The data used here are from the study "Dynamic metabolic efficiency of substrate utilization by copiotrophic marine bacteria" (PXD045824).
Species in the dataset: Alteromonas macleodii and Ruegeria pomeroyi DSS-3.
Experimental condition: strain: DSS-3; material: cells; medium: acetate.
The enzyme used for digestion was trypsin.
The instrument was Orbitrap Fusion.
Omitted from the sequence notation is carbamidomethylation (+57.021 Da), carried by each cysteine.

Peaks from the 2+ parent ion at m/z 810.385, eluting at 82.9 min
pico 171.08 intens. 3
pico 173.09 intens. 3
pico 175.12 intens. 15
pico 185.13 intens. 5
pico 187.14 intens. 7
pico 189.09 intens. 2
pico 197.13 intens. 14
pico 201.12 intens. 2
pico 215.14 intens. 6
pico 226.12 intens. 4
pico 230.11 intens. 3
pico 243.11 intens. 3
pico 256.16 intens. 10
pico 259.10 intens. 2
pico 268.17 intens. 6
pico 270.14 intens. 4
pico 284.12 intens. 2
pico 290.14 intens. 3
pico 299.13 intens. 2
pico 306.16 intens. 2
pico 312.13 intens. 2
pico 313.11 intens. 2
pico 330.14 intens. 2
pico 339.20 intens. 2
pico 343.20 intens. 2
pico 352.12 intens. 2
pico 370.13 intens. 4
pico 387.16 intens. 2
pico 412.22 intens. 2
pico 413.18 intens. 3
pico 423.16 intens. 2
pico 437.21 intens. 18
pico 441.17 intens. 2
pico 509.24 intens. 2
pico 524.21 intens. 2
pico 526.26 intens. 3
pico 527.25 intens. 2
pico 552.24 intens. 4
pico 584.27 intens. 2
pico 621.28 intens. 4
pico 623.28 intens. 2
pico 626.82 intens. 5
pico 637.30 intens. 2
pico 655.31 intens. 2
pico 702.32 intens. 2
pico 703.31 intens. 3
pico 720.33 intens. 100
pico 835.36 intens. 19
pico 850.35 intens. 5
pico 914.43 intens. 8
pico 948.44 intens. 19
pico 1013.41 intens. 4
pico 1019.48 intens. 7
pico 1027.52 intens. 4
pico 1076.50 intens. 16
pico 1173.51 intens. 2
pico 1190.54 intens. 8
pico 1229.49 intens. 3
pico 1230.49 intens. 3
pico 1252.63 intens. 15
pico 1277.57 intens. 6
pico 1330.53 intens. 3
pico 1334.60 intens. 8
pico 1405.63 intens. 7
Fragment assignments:
y6	720.33
y8	948.44
y7	835.36
y3	437.21
y10	1076.50
y1	175.12
b2-H2O	197.13
y11	1190.54
y13	1334.60
y9	1019.48
a2	187.14
y14	1405.63
b2	215.14
y12	1277.57
b3-H2O	268.17
internal AL	185.13
y4	552.24
internal TAG	230.11
internal TA	173.09
y2	290.14
b6-H2O	526.26
internal NGA	243.11
internal GSN	259.10
y5	623.28
b6-NH3	527.25
internal DPA	284.12
internal AGSN	330.14
b7-NH3	584.27
b4	343.20
b5-H2O	412.22
y6-H2O	702.32
y11-NH3	1173.51
First choice: LTAGSNGALDPADFDR [99%]
Mods: none
Chemical formula: C68H106N20O26
Explained intensity: 72%
Backbone bonds with an ion: 14 of 15
From protein: Thiamine pyrimidine synthase (SPO1788, Q5LSI0)
Position in protein: 317-332
Organism: Ruegeria pomeroyi
Precursor neutral mass: 1618.755 Da